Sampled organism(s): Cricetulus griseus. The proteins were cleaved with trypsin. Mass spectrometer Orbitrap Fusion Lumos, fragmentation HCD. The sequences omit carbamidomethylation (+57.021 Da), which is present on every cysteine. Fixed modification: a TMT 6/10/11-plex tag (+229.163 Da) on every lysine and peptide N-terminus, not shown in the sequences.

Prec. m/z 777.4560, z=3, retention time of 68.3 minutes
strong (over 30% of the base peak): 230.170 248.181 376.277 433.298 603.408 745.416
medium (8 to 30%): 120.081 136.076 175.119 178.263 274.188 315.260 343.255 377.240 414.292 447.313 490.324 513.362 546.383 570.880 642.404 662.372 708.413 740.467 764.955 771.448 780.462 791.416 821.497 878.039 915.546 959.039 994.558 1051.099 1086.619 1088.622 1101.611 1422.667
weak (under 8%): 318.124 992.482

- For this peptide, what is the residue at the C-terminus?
  R, arginine.

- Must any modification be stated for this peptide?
  None to report.

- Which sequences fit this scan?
  * LAVEETKGELLLQLCR (very high)

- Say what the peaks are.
  y1+ = 175.119, y7+ = 915.546, y9+ = 1101.611, y11++ = 780.462, y14++ = 959.039, y15++ = 994.558, b1+ = 343.255, b2+ = 414.292, b3+ = 513.362, b4+ = 642.404, b5+ = 771.448, b9++ = 708.413, b10++ = 764.955, b11++ = 821.497, b12++ = 878.039, y2-NH3+ = 318.124, a1+ = 315.260, tag ion = 230.170

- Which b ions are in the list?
  b1, b2, b3, b4, b5, b9, b10, b11 and b12.